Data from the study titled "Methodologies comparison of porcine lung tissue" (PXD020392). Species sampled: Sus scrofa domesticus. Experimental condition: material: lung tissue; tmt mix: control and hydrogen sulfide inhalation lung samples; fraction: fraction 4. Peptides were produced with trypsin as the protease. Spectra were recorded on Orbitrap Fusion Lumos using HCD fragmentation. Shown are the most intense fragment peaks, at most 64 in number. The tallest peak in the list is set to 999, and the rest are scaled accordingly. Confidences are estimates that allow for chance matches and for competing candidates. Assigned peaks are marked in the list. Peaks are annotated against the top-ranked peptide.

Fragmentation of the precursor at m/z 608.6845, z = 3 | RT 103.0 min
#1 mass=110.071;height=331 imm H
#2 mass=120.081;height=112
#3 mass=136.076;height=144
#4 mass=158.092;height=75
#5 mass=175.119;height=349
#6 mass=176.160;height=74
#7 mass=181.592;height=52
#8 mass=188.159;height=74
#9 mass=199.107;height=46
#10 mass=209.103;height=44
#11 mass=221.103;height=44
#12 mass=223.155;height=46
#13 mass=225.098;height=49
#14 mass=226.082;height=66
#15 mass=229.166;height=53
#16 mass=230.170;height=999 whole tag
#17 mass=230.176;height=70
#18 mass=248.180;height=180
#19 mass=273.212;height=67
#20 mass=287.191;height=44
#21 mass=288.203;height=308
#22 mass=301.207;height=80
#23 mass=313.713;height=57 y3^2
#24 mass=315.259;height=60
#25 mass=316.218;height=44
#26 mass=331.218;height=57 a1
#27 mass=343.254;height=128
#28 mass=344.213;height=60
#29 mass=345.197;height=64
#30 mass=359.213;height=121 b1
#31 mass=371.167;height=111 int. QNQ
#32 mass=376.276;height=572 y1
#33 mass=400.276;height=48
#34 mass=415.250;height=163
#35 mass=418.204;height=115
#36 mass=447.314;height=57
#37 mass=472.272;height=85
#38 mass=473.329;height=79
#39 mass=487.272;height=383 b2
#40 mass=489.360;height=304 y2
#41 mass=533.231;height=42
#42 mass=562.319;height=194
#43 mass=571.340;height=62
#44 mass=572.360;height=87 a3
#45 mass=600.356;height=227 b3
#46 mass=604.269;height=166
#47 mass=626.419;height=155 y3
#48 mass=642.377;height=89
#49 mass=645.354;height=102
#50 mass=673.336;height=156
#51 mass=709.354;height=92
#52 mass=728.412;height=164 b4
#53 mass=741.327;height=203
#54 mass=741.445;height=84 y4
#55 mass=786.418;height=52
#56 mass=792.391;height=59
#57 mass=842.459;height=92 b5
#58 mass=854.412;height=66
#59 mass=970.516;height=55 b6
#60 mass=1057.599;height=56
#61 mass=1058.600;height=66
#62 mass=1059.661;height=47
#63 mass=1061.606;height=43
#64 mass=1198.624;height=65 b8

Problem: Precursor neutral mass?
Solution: In daltons, 1823.032, from (m/z − 1.00728) × 3.

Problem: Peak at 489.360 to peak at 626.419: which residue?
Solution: The difference is 137.059, which corresponds to histidine (H), residue mass 137.059.

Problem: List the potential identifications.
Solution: [TMT6plex]-EQIQNQLDHLK[TMT6plex] - firm, 99%

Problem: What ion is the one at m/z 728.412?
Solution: That peak, m/z 728.412, is b4: the first 4 residues (EQIQ), charge 1+.

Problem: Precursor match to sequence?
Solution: The theoretical m/z is 608.6842, which gives an error of +0.5 ppm.

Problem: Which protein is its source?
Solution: Zinc finger protein RFP (TRIM27, A0A4X1VJ57), residues 141 to 151.